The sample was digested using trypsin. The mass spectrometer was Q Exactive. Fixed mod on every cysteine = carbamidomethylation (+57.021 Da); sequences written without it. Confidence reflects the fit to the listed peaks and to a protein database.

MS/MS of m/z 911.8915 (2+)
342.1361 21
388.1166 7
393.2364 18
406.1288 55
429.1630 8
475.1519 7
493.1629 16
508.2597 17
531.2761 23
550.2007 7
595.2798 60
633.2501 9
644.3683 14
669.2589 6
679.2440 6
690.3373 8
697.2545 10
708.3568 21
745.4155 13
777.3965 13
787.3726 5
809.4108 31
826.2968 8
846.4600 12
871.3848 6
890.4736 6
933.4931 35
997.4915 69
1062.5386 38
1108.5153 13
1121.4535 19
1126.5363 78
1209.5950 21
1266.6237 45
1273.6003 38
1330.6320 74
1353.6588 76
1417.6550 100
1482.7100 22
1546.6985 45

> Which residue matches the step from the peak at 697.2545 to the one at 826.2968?
The distance between the peaks is 129.0423, which fits the residue mass of glutamate (E), 129.0426.

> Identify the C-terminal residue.
Lysine, K.

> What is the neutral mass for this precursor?
1821.768 Da [(m/z − 1.00728) × 2].

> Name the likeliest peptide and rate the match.
1) M(+15.99)EESGFESTTISDVM(+15.99)K, probability 99%

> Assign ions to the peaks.
388.1166 -> b3-H2O | 406.1288 -> b3 | 429.1630 -> b4-CH4SO | 475.1519 -> b4-H2O | 493.1629 -> b4 | 531.2761 -> y5-CH4SO | 595.2798 -> y5 | 633.2501 -> b6-CH4SO | 644.3683 -> y6-CH4SO | 669.2589 -> a6 | 679.2440 -> b6-H2O | 697.2545 -> b6 | 708.3568 -> y6 | 745.4155 -> y7-CH4SO | 809.4108 -> y7 | 826.2968 -> b7 | 846.4600 -> y8-CH4SO | 933.4931 -> y9-CH4SO | 997.4915 -> y9 | 1062.5386 -> y10-CH4SO | 1108.5153 -> y10-H2O | 1126.5363 -> y10 | 1266.6237 -> y12-CH4SO | 1273.6003 -> y11 | 1330.6320 -> y12 | 1353.6588 -> y13-CH4SO | 1417.6550 -> y13 | 1482.7100 -> y14-CH4SO | 1546.6985 -> y14